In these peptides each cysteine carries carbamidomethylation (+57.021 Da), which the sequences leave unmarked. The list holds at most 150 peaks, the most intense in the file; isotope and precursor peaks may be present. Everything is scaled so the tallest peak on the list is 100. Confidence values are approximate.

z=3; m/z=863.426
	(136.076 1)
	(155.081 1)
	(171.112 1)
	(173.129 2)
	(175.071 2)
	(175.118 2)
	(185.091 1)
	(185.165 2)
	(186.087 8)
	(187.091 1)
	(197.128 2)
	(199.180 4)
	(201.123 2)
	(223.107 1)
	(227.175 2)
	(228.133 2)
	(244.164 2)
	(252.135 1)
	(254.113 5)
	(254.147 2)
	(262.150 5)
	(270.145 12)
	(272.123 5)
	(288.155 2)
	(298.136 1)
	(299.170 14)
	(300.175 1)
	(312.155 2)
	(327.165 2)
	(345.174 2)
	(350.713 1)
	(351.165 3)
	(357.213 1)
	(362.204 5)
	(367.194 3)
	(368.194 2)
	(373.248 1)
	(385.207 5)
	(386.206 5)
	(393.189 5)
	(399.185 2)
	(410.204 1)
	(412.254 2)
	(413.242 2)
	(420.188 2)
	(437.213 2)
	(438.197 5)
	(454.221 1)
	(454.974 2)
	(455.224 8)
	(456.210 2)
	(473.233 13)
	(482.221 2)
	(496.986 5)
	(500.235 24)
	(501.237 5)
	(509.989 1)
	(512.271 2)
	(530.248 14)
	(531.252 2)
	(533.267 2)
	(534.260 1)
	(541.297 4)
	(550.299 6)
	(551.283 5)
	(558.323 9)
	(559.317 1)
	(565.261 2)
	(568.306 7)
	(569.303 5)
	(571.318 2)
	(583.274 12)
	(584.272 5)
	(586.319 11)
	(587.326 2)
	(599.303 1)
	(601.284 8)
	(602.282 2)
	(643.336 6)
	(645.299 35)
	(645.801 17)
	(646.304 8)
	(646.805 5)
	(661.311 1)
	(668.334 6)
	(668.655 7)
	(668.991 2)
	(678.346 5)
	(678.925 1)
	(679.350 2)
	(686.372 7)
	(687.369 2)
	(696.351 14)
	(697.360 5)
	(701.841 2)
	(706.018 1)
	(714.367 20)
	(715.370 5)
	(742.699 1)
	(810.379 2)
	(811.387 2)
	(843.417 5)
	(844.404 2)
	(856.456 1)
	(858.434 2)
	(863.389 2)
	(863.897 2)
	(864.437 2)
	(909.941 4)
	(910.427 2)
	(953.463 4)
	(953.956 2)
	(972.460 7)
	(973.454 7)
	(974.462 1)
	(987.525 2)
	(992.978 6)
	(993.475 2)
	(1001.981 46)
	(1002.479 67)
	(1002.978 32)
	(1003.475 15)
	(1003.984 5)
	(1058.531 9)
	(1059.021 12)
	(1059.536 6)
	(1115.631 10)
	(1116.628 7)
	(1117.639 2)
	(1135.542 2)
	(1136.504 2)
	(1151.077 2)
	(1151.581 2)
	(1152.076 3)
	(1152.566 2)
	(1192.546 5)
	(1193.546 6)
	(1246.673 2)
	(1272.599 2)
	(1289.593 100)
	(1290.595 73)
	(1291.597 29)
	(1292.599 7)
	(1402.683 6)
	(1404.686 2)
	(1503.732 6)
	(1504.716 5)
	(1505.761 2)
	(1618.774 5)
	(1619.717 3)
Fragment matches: 175.118 y1 | 262.150 y2 | 393.189 y3 | 530.248 y4 | 643.336 y5 | 714.367 y6 | 843.417 y7 | 972.460 y8 | 1135.542 y9 | 1192.546 y10 | 1289.593 y11 | 645.299 y11²⁺ | 1402.683 y12 | 701.841 y12²⁺ | 1503.732 y13 | 1618.774 y14 | 909.941 y16²⁺ | 953.463 y17²⁺ | 1001.981 y18²⁺ | 1058.531 y19²⁺ | 1151.077 y21²⁺ | 175.071 b2 | 288.155 b3 | 345.174 b4 | 473.233 b5 | 586.319 b6 | 696.351 y6-H2O | 992.978 y18-H2O²⁺ | 270.145 b3-H2O | 327.165 b4-H2O | 455.224 b5-H2O | 456.210 b5-NH3 | 568.306 b6-H2O | 558.323 a6 | 155.081 internal-PG | 171.112 internal-LG | 173.129 internal-SL-CO | 185.091 internal-PS | 186.087 internal-GQ | 201.123 internal-SL | 254.113 internal-PSS-H2O | 272.123 internal-PSS | 299.170 internal-LGQ | 385.207 internal-LPSS | 386.206 internal-SLGQ | 412.254 internal-LGQL | 500.235 internal-PSSLD | 601.284 internal-PSSLDT | 136.076 immonium Y | 187.091 internal-GQ isotope | 300.175 internal-LGQ isotope | 501.237 internal-PSSLD isotope | 531.252 y4 isotope | 587.326 b6 isotope | 602.282 internal-PSSLDT isotope | 645.801 y11²⁺ isotope | 646.304 y11²⁺ 2nd isotope | 646.805 y11²⁺ 3rd isotope | 697.360 y6-H2O isotope | 715.370 y6 isotope | 953.956 y17²⁺ isotope | 993.475 y18-H2O²⁺ isotope | 1002.479 y18²⁺ isotope | 1002.978 y18²⁺ 2nd isotope | 1003.475 y18²⁺ 3rd isotope | 1151.581 y21²⁺ isotope | 1152.076 y21²⁺ 2nd isotope | 1193.546 y10 isotope | 1290.595 y11 isotope | 1291.597 y11 2nd isotope | 1292.599 y11 3rd isotope
Sequence: SSLGQLPSSLDTLPGYEEALHMSR
P(correct): 99%
Other contenders: nothing close
PTMs: none; Explained intensity: 76%; Protein match: Transmembrane protein 52B (TMEM52B, Q4KMG9); Precursor neutral mass: 2587.256 Da

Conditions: Sample species: Homo sapiens. The fragments were produced by HCD.